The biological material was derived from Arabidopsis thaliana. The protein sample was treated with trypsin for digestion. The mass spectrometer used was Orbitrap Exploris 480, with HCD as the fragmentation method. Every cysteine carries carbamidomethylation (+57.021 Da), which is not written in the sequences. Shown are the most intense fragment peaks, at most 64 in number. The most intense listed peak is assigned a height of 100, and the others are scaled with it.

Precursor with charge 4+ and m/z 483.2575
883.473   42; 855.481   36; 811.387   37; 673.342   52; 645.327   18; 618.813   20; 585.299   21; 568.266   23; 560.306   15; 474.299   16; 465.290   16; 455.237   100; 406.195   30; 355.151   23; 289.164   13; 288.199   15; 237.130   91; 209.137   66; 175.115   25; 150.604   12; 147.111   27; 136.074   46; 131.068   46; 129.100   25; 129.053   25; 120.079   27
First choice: HVPQHRPGPLPEQFYK - 90%
PTMs: none
Elemental formula: C90H132N26O22
Monoisotopic mass: 1929.0009 Da
Share of listed intensity explained: 65%
Protein match: Probable NADH dehydrogenase [ubiquinone] 1 alpha subcomplex subunit 5, mitochondrial (At5g52840, Q9FLX7)
Residues whose order the peaks leave open: H1-V2, P3-G8, P9-L10, P11-E12, Q13-Y15
Peak annotations: imm(F) = 120.079, y(1)-H2O = 129.100, imm(Y) = 136.074, y(1) = 147.111, a(2) = 209.137, b(2) = 237.130, y(6)++ = 406.195, b(8)++ = 455.237, b(10)++ = 560.306, y(4)-NH3 = 568.266, y(4) = 585.299, b(12)++ = 673.342, y(6) = 811.387